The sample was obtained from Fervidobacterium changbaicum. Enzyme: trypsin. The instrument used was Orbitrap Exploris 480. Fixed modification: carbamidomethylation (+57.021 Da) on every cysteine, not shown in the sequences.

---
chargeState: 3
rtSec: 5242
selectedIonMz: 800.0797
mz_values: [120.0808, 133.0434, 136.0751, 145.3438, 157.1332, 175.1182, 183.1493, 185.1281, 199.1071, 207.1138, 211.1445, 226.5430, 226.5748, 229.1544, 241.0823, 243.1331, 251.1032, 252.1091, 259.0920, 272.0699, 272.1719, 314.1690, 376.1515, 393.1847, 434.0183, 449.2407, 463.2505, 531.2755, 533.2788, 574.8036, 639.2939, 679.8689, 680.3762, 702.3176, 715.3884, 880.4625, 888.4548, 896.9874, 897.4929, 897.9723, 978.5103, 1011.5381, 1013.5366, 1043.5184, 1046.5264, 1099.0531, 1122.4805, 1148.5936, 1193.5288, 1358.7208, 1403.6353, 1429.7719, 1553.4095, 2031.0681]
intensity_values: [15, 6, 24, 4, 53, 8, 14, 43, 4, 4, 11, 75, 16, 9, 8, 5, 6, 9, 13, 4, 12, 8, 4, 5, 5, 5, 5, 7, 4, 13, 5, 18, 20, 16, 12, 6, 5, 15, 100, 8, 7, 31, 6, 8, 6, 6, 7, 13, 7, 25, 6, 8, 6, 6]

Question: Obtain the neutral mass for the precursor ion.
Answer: First m/z − 1.00728, then × 3: 2397.217 Da.

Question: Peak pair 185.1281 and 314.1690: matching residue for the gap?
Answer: The separation is 129.0409, consistent with glutamate (E) at residue mass 129.0426.

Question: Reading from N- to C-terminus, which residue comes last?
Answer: Arginine (R).

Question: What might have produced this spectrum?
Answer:
  ALEEYSYLAPLHNPPNIMGIR | 99%

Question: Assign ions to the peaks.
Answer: 136.0751 -> immonium Y, 157.1332 -> a2, 175.1182 -> y1, 183.1493 -> internal PL-CO, 185.1281 -> b2, 211.1445 -> internal PL, 241.0823 -> internal EE-H2O, 243.1331 -> internal LE, 251.1032 -> internal YS, 252.1091 -> internal HN, 259.0920 -> internal EE, 314.1690 -> b3, 574.8036 -> y10^2+, 679.8689 -> y12^2+, 680.3762 -> y12^2+ iso1, 715.3884 -> y13^2+, 880.4625 -> y8-NH3, 888.4548 -> y16-NH3^2+, 896.9874 -> y16^2+, 897.4929 -> y8, 978.5103 -> y17^2+, 1011.5381 -> y9, 1148.5936 -> y10, 1358.7208 -> y12, 1429.7719 -> y13

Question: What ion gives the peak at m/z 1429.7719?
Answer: For m/z 1429.7719, the assignment is y13: the last 13 residues (APLHNPPNIMGIR), charge 1+.

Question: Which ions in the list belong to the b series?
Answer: b2 and b3.